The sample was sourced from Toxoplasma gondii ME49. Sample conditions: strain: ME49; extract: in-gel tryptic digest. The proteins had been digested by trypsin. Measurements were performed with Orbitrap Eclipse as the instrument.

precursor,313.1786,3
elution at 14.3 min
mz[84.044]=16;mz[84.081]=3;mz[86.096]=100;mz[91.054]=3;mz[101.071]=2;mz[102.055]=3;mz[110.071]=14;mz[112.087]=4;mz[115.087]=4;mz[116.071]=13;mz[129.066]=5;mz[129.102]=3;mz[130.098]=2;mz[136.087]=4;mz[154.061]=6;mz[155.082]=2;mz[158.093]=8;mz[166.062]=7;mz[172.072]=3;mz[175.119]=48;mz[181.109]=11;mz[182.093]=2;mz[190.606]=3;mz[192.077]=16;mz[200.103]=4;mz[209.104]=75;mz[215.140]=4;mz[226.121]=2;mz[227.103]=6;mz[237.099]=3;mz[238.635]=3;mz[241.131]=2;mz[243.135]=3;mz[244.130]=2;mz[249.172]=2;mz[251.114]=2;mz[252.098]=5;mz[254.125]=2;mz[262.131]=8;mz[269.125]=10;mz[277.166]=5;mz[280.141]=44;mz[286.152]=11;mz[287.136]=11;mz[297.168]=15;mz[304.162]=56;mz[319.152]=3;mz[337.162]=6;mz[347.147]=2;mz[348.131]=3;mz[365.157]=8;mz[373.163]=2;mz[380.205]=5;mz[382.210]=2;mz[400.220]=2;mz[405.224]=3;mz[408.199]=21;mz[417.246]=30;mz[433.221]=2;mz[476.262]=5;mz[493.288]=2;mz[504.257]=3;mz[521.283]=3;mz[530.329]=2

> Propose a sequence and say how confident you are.
AHAQLIER
How sure: near certain

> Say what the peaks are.
immonium L/I = 86.096, b(2) = 209.104, y(2) = 304.162, y(1) = 175.119, b(3) = 280.141, y(3) = 417.246, b(4) = 408.199, immonium E-18 = 84.044, immonium H = 110.071, y(2)-18 = 286.152, a(2) = 181.109, y(2)-17 = 287.136, y(1)-17 = 158.093, b(3)-18 = 262.131, internal HAQ = 337.162, a(4) = 380.205, internal AQ = 200.103, immonium R-17 = 112.087, internal IE-28 = 215.140, b(5) = 521.283, immonium E = 102.055, internal IE = 243.135, b(5)-17 = 504.257, a(5) = 493.288, y(4) = 530.329, immonium Q = 101.071, b(7)^2+ = 382.210, y(3)-17 = 400.220

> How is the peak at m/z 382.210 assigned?
m/z 382.210 is labelled b(7)^2+, which refers to the first 7 residues (AHAQLIE), charge 2+.

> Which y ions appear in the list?
y1, y2, y3 and y4.